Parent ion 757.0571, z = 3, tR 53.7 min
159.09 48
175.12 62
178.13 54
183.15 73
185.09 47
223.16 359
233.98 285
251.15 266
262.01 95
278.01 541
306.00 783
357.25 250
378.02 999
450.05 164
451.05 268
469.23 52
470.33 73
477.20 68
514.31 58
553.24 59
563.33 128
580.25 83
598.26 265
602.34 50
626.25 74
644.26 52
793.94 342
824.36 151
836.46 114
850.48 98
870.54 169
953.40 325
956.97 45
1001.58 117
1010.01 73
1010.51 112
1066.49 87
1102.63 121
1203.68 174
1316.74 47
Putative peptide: HIMSEPEEITTMSGQKLPLK [99%]
Modified residues: none; Elemental formula: C98H165N25O32S2; Monoisotopic mass: 2268.1494 Da; Share of listed intensity explained: 42%; Bonds covered: 11 of 19; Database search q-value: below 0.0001; Protein: Cleavage and polyadenylation specificity factor subunit 3 (Cpsf3, Q9QXK7); Residues: 366-385; Taxon: Mus musculus
Peak identities:
ion	m/z
y3	357.25
y4	470.33
y8	870.54
y9	1001.58
y10	1102.63
y11	1203.68
y11++	602.34
y12	1316.74
y15++	836.46
y18++	1010.01
b2	251.15
b4	469.23
b5	598.26
b7	824.36
b8	953.40
b8++	477.20
b9	1066.49
b17++	956.97
b5-H2O	580.25
a2	223.16
y18++ isotope	1010.51

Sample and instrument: The origin of the sample is Mus musculus. The sample: material: nuclear extract; extract: GFP-trap immunoprecipitate. Proteolysis was carried out with trypsin. The instrument was Q Exactive HF-X, and the fragmentation method was HCD.